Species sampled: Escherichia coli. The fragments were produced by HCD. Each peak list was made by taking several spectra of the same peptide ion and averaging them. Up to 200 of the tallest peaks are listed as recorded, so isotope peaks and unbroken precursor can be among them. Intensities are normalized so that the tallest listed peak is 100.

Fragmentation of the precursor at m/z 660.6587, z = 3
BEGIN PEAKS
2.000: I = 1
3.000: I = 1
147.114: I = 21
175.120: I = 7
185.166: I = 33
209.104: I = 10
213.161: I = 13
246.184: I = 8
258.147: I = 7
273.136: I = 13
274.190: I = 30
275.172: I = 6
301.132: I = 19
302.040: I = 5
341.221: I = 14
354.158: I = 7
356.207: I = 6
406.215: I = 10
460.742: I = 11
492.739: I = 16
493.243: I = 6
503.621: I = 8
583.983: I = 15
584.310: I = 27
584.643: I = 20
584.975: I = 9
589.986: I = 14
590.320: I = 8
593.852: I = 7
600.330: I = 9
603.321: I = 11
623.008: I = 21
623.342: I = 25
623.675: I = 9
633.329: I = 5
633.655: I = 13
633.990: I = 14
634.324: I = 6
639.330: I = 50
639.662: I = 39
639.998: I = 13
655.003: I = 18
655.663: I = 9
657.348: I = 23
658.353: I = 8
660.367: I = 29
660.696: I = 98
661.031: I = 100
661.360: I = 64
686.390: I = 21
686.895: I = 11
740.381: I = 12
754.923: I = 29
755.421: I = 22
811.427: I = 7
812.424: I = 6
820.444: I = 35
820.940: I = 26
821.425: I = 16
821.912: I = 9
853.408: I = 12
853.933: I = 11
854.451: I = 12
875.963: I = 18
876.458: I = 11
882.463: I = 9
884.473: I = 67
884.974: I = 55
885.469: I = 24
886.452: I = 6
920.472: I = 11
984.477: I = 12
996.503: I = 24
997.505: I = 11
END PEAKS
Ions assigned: y1 +K = 147.114 | y2 +Q = 275.172 | y5 +GRD = 603.321 | y6 +H = 740.381 | y8 +PM[Oxidation] = 984.477 | y8^2 = 492.739 | b4 = 356.207 | b6 +PF = 600.330 | b7 +G = 657.348 | b9 +PG = 811.427 | b9^2 = 406.215 | b10 +A = 882.463 | b11 +N = 996.503 | b17^2 = 853.408 | y2-NH3 = 258.147 | y8-CH4SO = 920.472 | y8-CH4SO^2 = 460.742 | b7-H2O = 639.330 | y8^2 13C = 493.243 | b7 13C = 658.353 | b9 13C = 812.424 | b11 13C = 997.505
Possible peptides: {"RAGAPFGPGANPM[Oxidation]HGRDQK": "firm, 99%"}
Modifications: oxidation on M13; Theoretical neutral mass: 1978.9544 Da; Share of listed intensity explained: 21%; Protein match: Formate acetyltransferase 1 (pflB, P09373); Protein's organism: Escherichia coli; Order not fixed by the main ion series: R1-A4, P5-F6, P8-G9, P12-M13, G15-D17